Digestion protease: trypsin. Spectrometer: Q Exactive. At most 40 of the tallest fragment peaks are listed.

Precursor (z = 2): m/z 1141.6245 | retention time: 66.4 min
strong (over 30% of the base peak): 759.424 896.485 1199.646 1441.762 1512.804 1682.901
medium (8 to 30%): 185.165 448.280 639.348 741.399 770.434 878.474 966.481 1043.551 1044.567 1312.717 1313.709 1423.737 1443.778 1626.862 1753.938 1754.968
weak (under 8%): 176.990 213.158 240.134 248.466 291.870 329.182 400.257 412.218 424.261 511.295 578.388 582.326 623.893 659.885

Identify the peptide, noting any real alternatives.
VLGSATAGIAEIGVFHPVDTISK, very high, 99%

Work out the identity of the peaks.
448.280 (y4+); 759.424 (y7+); 896.485 (y8+); 1043.551 (y9+); 1199.646 (y11+); 1312.717 (y12+); 1441.762 (y13+); 1512.804 (y14+); 1682.901 (y16+); 1753.938 (y17+); 213.158 (b2+); 770.434 (b9+); 878.474 (y8-H2O+); 1423.737 (y13-H2O+); 511.295 (b6-H2O+); 582.326 (b7-H2O+); 639.348 (b8-H2O+); 185.165 (a2+); 329.182 (LGSA internal); 1313.709 (y12+ iso1)

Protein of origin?
Mitochondrial thiamine pyrophosphate carrier 1 (YHM1, A0A1D8PPR4), residues 19 to 41.